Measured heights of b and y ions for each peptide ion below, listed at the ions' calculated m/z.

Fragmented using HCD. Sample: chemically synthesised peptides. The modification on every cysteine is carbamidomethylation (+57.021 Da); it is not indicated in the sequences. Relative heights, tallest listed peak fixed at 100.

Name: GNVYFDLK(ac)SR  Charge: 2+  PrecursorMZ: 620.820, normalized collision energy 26
136.074 5 Y immonium
172.072 58 b2+
175.119 3 y1+
262.151 10 y2+
271.140 50 b3+
404.222 2 y6++
432.257 12 y3+
434.203 7 b4+
485.753 6 y7++
535.287 4 y8++
545.341 16 y4+
581.272 3 b5+
660.367 41 y5+
807.436 98 y6+
809.383 2 b7+
970.499 100 y7+
979.488 1 b8+
1069.568 10 y8+

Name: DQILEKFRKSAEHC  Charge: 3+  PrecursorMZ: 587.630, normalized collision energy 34
179.048 40 y1+
244.093 100 b2+
316.107 26 y2+
357.177 15 b3+
444.211 2 y7++
445.150 3 y3+
470.261 3 b4+
516.187 3 y4+
517.745 7 y8++
581.793 22 y9++
603.219 5 y5+
623.351 5 b10++
646.314 33 y10++
702.856 89 y11++
723.391 1 b12++
731.314 3 y6+
759.398 59 y12++
791.920 6 b13++
887.415 2 y7+
1034.484 4 y8+
1162.579 2 y9+
1291.621 2 y10+

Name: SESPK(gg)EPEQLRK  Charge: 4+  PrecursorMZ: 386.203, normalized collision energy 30
147.113 9 y1+
217.082 37 b2+
257.489 3 y6+++
272.682 2 y4++
303.214 8 y2+
304.114 8 b3+
385.730 100 y6++
413.567 16 y9+++
416.298 16 y3+
442.577 4 y10+++
450.251 5 y7++
544.357 43 y4+
571.320 5 y8++
619.846 11 y9++
673.399 37 y5+
770.452 21 y6+
899.495 7 y7+

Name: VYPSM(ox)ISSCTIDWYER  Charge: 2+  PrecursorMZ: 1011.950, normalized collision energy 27
175.119 4 y1+
263.139 4 b2+
304.162 1 y2+
467.225 6 y3+
653.304 10 y4+
707.343 1 b6+
768.331 10 y5+
788.842 1 y12++
880.885 100 y14++
962.416 9 y15++
982.463 4 y7+
1142.494 7 y8+
1229.526 10 y9+
1316.558 26 y10+
1429.642 9 y11+
1576.677 1 y12+
1663.709 4 y13+
1760.762 5 y14+

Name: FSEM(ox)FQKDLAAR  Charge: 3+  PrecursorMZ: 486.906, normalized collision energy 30
175.119 8 y1+
235.108 8 b2+
246.156 4 y2+
317.193 12 y3+
337.203 4 y6++
401.233 1 y7++
430.277 18 y4+
474.767 8 y8++
511.186 3 b4+
515.221 1 b8++
545.304 23 y5+
548.284 23 y9++
612.806 29 y10++
656.322 100 y11++
673.399 20 y6+
801.458 12 y7+
948.526 12 y8+
1095.562 1 y9+

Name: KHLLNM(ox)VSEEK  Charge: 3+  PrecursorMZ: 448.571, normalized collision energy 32
147.113 22 y1+
266.161 12 b2+
276.155 37 y2+
303.690 3 b5++
369.671 1 y6++
377.207 11 b6++
379.245 15 b3+
405.198 7 y3+
426.692 1 y7++
492.230 100 y4+
492.329 12 b4+
591.298 42 y5+
606.372 10 b5+
738.334 6 y6+
753.408 9 b6+

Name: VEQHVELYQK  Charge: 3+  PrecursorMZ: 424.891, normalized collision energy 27
147.113 30 y1+
229.118 26 b2+
247.622 3 b4++
275.171 17 y2+
297.156 1 b5++
361.677 3 b6++
418.219 1 b7++
438.235 26 y3+
458.748 72 y7++
494.236 22 b4+
522.777 16 y8++
551.319 26 y4+
587.299 100 y9++
593.304 4 b5+
680.361 51 y5+
722.347 7 b6+
779.430 42 y6+
835.431 10 b7+
916.489 30 y7+
998.494 1 b8+

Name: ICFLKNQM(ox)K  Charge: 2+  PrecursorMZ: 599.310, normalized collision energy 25
147.113 10 y1+
274.122 68 b2+
294.148 7 y2+
421.190 34 b3+
452.739 4 b7++
462.752 23 y7++
526.257 3 b8++
534.274 11 b4+
536.250 24 y4+
542.768 100 y8++
662.369 2 b5+
664.345 28 y5+
776.412 4 b6+
777.429 29 y6+
904.471 6 b7+
924.497 78 y7+
1051.506 7 b8+
1084.528 7 y8+

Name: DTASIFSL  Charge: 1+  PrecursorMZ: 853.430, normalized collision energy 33
217.082 63 b2+
219.134 22 y2+
288.119 37 b3+
366.202 22 y3+
375.151 100 b4+
488.235 19 b5+
635.304 7 b6+
722.336 4 b7+

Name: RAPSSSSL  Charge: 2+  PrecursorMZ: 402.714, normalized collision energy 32
132.102 100 y1+
219.134 71 y2+
228.146 26 b2+
412.230 42 b4+
499.262 48 b5+
586.294 69 b6+
673.326 70 b7+

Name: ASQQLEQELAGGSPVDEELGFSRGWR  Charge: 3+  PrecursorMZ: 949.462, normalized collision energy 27
159.076 3 b2+
175.119 5 y1+
287.135 8 b3+
331.180 2 y5++
404.714 1 y6++
415.194 27 b4+
418.220 3 y3+
433.225 4 y7++
489.767 4 y8++
528.278 21 b5+
554.288 3 y9++
618.810 22 y10++
657.320 12 b6+
676.323 6 y11++
774.384 21 y13++
785.379 6 b7+
817.900 13 y14++
846.410 25 y15++
865.443 1 y7+
874.921 100 y16++
910.440 92 y17++
914.421 11 b8+
966.982 64 y18++
978.527 2 y8+
1027.505 5 b9+
1031.503 49 y19++
1095.532 51 y20++
1098.543 4 b10+
1107.569 1 y9+
1160.054 77 y21++
1216.596 43 y22++
1236.612 10 y10+
1243.593 5 b24++
1280.625 16 y23++
1336.633 3 b25++
1344.654 1 y24++